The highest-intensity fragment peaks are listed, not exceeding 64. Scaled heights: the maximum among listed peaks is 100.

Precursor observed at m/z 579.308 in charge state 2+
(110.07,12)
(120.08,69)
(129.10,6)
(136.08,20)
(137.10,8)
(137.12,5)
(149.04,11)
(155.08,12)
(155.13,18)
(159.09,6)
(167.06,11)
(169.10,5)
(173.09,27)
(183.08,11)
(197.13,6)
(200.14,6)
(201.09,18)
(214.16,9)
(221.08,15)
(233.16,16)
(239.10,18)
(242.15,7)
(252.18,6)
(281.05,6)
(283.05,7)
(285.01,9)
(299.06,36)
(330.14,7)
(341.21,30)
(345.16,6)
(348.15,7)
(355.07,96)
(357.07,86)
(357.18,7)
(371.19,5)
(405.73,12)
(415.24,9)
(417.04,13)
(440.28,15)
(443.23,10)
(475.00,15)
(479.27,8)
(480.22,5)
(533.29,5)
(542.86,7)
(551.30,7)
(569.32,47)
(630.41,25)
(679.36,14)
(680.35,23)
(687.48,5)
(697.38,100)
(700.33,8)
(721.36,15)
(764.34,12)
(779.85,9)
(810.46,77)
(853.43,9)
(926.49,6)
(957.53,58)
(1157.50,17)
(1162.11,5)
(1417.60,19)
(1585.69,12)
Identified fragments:
| m/z | ion |
|---|---|
| 155.13 | y1 |
| 341.21 | y2 |
| 440.28 | y3 |
| 569.32 | y4 |
| 697.38 | y5 |
| 810.46 | y6 |
| 405.73 | y6(2+) |
| 957.53 | y7 |
| 479.27 | y7(2+) |
| 201.09 | b2 |
| 348.15 | b3 |
| 137.12 | y1-18 |
| 679.36 | y5-18 |
| 680.35 | y5-17 |
| 183.08 | b2-18 |
| 330.14 | b3-18 |
| 443.23 | b4-18 |
| 700.33 | b6-18 |
| 173.09 | a2 |
| 214.16 | int. LQ-28 |
| 242.15 | int. LQ |
| 357.18 | int. QEV |
| 371.19 | int. LQE |
| 120.08 | immonium F |
| 159.09 | immonium W |
Peptide candidates:
- EAFLQEVWK(+8): 0.99
PTMs: a heavy SILAC label on K9; Elemental formula: C49[13C]6H80N10[15N]2O15; Explained intensity: 50%; Bonds covered: 7 of 8; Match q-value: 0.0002; Species: Homo sapiens; Order taken from the database: E1-A2

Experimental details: The sample was obtained from Homo sapiens. Experimental condition: strain: Jurkat T cells with heavy-labelled Raji B cells; material: PD-1-OST affinity-purified complexes from cell lysate; extract: Strep-Tactin affinity purification. The proteins underwent trypsin digestion. Instrument: Orbitrap Fusion Lumos. Fragment peaks have been charge-reduced to 1+ wherever their charge could be determined.